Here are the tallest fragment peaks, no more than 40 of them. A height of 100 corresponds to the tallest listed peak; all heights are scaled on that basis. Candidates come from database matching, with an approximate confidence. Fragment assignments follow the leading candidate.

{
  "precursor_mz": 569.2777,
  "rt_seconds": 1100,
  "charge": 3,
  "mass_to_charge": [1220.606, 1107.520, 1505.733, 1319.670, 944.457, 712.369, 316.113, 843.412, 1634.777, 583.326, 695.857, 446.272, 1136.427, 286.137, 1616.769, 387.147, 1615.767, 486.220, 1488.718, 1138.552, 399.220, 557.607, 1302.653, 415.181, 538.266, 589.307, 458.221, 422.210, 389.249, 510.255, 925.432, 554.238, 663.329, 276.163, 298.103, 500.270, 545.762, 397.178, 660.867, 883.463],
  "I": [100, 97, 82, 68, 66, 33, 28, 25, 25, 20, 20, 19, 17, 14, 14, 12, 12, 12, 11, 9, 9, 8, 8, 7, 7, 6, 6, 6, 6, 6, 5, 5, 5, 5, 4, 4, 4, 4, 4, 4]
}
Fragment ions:
- y2 +TR, 276.163
- y3 +I, 389.249
- y4 +G, 446.272
- y5 +H, 583.326
- y6 +E, 712.369
- y7 +M, 843.412
- y7++, 422.210
- y8 +T, 944.457
- y9 +Y, 1107.520
- y10 +L, 1220.606
- y11 +V, 1319.670
- y12++ +A, 695.857
- y13 +D, 1505.733
- y14 +E, 1634.777
- b3 +AED, 316.113
- b4 +A, 387.147
- b5 +V, 486.220
- y11-NH3, 1302.653
- y13-NH3, 1488.718
- y14-H2O, 1616.769
- b3-H2O, 298.103
- a5, 458.221
- DAV internal, 286.137
- DAVL internal, 399.220
- EDAV internal, 415.181
Candidates:
1. AEDAVLYTMEHGITR	high, 99%
Mods: none
Mass error: -1.7 ppm
Matched intensity: 87%
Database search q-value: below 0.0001
From protein: Peptidyl-tRNA hydrolase (pth, B2UPQ2)
Organism: Akkermansia muciniphila
Neutral mass: 1704.811 Da

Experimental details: In terms of species, the sample is from Akkermansia muciniphila ATCC BAA-835. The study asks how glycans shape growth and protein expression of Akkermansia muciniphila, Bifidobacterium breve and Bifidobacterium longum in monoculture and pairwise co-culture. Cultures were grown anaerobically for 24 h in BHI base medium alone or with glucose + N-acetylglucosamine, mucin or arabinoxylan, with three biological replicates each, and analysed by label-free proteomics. The sample: strain: ATCC BAA-835; treatment: monoculture; medium: BHI base medium; material: cell pellet; time: 24 h. Proteins were subjected to digestion with trypsin. MS instrument: timsTOF Pro.